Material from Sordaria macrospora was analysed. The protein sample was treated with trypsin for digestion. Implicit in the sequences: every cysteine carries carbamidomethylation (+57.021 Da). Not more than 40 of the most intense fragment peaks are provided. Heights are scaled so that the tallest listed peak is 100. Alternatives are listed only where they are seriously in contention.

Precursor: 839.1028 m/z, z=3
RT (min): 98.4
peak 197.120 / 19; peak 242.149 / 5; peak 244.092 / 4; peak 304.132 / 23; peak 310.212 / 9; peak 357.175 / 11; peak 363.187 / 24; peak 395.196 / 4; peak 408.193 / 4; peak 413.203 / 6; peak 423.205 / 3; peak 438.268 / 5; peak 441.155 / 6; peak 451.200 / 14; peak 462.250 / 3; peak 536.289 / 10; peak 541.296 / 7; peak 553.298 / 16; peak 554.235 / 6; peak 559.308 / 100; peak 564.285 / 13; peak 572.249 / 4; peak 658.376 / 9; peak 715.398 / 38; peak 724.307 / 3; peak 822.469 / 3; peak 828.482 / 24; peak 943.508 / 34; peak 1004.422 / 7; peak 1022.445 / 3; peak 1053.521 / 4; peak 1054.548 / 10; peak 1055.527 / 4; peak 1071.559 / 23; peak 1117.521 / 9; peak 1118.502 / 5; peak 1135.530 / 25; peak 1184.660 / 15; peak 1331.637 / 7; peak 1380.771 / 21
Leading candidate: GVM[Oxidation]FICGGPSLPVLQDLGVPVSEK
Assignment confidence: almost certain, 99%
Matched intensity: 88%
Bond coverage: 14 of 23
Species: Sordaria macrospora
Neutral mass: 2514.287 Da
Order taken from the database: G1-M3, C6-S10, P12-V13, S22-K24
Interpreted peaks: internal LQ (242.149), internal QD (244.092), b3 (304.132), internal LPV (310.212), internal LQD (357.175), y3 (363.187), internal M[Oxidation]FI (408.193), internal PVSE (413.203), a4 (423.205), internal PVLQ (438.268), b4 (451.200), y4 (462.250), y10²⁺ (536.289), y5-H2O (541.296), internal PVLQD (553.298), y5 (559.308), b5 (564.285), y6 (658.376), y7 (715.398), y8 (828.482), y9 (943.508), b10 (1022.445), y10-NH3 (1054.548), y10 (1071.559), b11-H2O (1117.521), b11 (1135.530), y11 (1184.660), b13 (1331.637), y13 (1380.771)